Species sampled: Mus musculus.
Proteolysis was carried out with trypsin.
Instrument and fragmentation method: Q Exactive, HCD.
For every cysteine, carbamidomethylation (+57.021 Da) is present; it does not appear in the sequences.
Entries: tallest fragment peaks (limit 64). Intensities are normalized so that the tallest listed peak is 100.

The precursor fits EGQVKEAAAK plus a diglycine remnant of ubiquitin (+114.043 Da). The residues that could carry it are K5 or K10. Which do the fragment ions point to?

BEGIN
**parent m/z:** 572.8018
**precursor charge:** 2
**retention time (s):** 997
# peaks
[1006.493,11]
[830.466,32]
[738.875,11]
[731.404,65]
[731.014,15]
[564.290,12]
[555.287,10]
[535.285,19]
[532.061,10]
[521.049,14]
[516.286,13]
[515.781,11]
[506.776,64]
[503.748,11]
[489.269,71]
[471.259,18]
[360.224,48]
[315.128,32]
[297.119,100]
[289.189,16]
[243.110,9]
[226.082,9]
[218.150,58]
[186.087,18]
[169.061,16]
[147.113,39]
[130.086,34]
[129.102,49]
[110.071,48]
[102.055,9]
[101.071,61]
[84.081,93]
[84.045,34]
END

A fit to y2 at 218.150, y4 at 360.224 and y5 at 489.269 is obtained with K5 and not with K10. It sits on K5: EGQVK(gg)EAAAK.

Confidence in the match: 99%
Fragment assignments: b3-H2O = 297.12 | K-NH3 immonium = 84.08 | y5 = 489.27 | y6 = 731.40 | Q immonium = 101.07 | y2 = 218.15 | y1-H2O = 129.10 | y4 = 360.22 | y1 = 147.11 | y1-NH3 = 130.09 | E-H2O immonium = 84.05 | b3 = 315.13 | y7 = 830.47 | internal-GQ = 186.09 | y5-H2O = 471.26 | y3 = 289.19 | b2-H2O = 169.06 | precursor-NH3(2+) = 564.29 | a1 = 102.06